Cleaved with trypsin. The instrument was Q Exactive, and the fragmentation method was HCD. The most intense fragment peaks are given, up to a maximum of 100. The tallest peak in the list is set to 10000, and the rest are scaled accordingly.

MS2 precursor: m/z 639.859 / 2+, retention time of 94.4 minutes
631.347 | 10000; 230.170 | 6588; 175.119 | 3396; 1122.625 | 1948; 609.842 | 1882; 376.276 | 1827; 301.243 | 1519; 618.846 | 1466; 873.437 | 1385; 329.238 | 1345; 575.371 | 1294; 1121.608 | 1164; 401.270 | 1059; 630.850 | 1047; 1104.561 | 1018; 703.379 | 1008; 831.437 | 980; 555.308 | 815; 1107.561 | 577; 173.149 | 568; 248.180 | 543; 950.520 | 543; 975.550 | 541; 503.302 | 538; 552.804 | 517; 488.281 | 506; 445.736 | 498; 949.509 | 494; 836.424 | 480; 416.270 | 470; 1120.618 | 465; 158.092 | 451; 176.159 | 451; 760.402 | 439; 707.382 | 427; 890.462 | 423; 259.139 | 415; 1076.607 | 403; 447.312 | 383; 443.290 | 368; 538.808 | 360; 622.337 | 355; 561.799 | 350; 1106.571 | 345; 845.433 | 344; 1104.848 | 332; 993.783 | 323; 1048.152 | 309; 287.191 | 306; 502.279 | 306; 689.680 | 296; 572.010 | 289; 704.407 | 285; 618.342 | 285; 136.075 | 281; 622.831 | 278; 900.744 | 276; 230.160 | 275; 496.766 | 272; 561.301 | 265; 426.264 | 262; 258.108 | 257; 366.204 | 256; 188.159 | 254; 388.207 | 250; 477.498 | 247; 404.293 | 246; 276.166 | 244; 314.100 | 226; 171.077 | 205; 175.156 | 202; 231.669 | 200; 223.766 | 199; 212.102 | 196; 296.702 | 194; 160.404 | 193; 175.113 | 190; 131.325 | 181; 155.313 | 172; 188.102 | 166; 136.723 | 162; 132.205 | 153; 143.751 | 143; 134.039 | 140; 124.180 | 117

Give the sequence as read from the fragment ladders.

The neutral mass is 1277.703 Da for the 2+ precursor at m/z 639.859.

The y series is read from the C-terminus and starts from water plus a proton (19.018):
y1 175.119: +156.101 = R
y2 276.166: +101.047 = T
y 707.382: +431.216 = an open gap
y 836.424: +129.042 = E
Last y -> MH+ (whole peptide): 442.29 = maybe G + R, or N + V, after taking off the terminal +229.16; order not shown

b series, read from the N-terminus, beginning at a proton (1.007):
b1 287.191: +286.184 = G with the terminal +229.16
b2 443.290: +156.099 = R
b 890.462: +447.172 = an open gap
Spacing between the final b ion and MH+ minus water: 370.24 = an open gap

Joining the ladders at b 890.462 and y 707.382: 318.13 = an open gap
Joining the ladders at b 890.462 and y 276.166: 113.09 = L/I

These steps get as far as [+229.1629]-GRE<318.13>LTR, leaving the gaps open. Any L could be I.

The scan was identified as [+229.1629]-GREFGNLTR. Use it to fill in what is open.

318.13 Da is FGN, whose residues add up to 318.133.
Peptide mass: 1277.704 Da (calculated).

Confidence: 99%
Explained peaks:
158.092: y1-NH3
175.119: y1
230.170: intact tag
259.139: y2-NH3
276.166: y2
287.191: b1
426.264: b2-NH3
443.290: b2
445.736: b6 2+
496.766: y8 2+
502.279: b7 2+
552.804: b8 2+
555.308: b3-NH3
630.850: p-H2O 2+
631.347: p-NH3 2+
707.382: y6
836.424: y7
873.437: b6-NH3
890.462: b6
Likely interfering peptide: [+229.1629]-VSSAEGAAK[+229.1629] [z=2] - y1 376.276, b2 416.270, y2 447.312, b3 503.302, y4 575.371, b5 703.379, b6 760.402, b7 831.437, y8 949.509